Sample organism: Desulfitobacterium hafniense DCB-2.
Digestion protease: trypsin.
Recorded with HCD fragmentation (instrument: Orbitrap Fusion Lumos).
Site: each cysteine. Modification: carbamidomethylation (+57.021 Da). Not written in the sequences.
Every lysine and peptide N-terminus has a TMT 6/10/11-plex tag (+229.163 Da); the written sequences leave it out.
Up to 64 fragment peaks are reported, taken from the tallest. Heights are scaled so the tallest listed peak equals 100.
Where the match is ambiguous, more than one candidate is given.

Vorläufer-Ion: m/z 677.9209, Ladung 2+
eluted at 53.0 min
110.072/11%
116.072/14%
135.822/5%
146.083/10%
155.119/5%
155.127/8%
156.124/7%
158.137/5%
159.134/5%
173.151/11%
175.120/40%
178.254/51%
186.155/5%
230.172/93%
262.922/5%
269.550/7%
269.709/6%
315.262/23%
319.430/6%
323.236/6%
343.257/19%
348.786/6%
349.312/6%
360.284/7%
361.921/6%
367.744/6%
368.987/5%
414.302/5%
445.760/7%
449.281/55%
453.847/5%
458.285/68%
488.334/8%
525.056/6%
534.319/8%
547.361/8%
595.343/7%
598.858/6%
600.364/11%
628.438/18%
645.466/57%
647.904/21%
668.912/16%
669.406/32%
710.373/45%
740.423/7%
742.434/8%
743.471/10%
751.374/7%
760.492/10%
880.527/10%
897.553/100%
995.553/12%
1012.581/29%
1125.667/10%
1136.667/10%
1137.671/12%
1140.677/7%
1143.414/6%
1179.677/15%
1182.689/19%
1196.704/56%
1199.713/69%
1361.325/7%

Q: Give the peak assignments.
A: imm H = 110.072, y1 = 175.120, cleaved tag = 230.172, a1 = 315.262, b1 = 343.257, y5^2 = 449.281, b2 = 458.285, b5^2 = 534.319, b3 = 595.343, y3-17 = 628.438, y3 = 645.466, precursor-18^2 = 668.912, precursor-17^2 = 669.406, b4 = 710.373, y4-17 = 743.471, y4 = 760.492, y5-17 = 880.527, y5 = 897.553, y6-17 = 995.553, y6 = 1012.581

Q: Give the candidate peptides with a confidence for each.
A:
* IDHDKIR (99%)

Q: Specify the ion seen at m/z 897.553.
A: What appears at m/z 897.553 is y5, namely the last 5 residues (HDKIR), charge 1+.

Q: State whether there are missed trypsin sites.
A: Missed cleavages: 1; C-terminal to K5.

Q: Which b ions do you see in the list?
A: b1, b2, b3, b4 and b5.

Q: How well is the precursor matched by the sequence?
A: Error +10.2 ppm vs. calculated m/z 677.9140.